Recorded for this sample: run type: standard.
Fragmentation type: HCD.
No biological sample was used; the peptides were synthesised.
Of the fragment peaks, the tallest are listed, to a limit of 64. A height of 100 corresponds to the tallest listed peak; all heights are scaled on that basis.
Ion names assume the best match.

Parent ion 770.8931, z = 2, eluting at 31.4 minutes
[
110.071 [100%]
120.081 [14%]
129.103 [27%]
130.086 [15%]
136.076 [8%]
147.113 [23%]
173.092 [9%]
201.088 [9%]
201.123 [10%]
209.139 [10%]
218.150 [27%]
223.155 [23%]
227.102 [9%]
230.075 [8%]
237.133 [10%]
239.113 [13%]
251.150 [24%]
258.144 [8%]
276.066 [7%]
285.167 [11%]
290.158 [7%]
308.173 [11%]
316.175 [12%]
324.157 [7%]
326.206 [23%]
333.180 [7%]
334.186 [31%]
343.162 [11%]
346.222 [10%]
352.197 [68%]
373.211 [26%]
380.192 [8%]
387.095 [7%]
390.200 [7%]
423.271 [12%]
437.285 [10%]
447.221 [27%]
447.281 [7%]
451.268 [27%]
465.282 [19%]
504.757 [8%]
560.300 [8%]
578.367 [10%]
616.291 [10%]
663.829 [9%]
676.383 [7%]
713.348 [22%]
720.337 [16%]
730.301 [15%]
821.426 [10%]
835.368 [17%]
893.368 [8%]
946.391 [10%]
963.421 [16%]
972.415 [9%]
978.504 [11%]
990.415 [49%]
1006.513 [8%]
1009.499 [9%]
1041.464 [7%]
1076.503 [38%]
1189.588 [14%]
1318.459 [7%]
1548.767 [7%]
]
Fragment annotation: 110.071 immonium H; 352.197 b3; 1076.503 y10; 334.186 b3-18; 129.103 y1-18; 447.221 y5; 218.150 y2; 251.150 internal HL; 223.155 internal HL-28; 147.113 y1; 465.282 b4; 835.368 y8; 963.421 y9; 720.337 y7; 130.086 y1-17; 1189.588 y11; 239.113 internal TH; 343.162 internal LGGD; 578.367 b5; 437.285 a4; 201.123 y2-17; 946.391 y9-17; 663.829 y12(2+); 230.075 internal GGD; 560.300 y6; 276.066 internal DC[+57.0215]; 333.180 y3; 390.200 y4
Suggested sequence: LTHLLQDC[+57.0215]LGGDAK (0.99)
Mods: carbamidomethylation on C8
Monoisotopic mass: 1539.7715 Da
Mass error: +0.1 ppm
Neutral mass: 1539.772 Da
Residues the ladder does not order: L1-T2